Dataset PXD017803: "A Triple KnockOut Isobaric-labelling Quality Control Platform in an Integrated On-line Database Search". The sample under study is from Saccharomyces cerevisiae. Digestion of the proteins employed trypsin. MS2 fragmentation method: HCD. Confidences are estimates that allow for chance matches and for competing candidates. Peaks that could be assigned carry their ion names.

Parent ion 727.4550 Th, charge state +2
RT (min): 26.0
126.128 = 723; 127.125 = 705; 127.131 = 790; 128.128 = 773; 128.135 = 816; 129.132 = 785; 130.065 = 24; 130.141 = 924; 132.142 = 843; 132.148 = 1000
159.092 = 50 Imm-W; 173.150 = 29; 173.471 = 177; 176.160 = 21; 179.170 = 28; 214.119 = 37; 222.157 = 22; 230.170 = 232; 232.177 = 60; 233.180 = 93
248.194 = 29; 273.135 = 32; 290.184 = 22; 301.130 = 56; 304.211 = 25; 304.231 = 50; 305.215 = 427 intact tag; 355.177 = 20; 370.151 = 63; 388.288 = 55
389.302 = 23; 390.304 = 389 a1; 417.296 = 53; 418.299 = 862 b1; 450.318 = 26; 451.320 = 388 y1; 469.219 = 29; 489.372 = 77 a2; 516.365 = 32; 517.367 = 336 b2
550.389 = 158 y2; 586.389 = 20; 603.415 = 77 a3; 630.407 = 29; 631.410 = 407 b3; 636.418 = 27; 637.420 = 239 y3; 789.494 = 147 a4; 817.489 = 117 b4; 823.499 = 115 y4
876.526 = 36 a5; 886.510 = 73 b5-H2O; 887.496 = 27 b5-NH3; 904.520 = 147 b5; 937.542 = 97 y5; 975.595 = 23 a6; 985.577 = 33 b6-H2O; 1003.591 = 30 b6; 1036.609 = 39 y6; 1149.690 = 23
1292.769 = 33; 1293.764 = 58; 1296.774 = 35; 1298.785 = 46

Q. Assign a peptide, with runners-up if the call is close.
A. [+304.2054]-LVNWSVK[+304.2054]
How sure: 99%

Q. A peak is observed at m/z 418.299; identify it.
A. At m/z 418.299 the ion is b1, which denotes the first residue (L), charge 1+.

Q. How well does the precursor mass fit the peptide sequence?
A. Theoretical m/z = 727.4530, thus error = +2.8 ppm.

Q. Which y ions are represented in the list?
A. y1, y2, y3, y4, y5 and y6.

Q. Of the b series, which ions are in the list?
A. b1, b2, b3, b4, b5 and b6.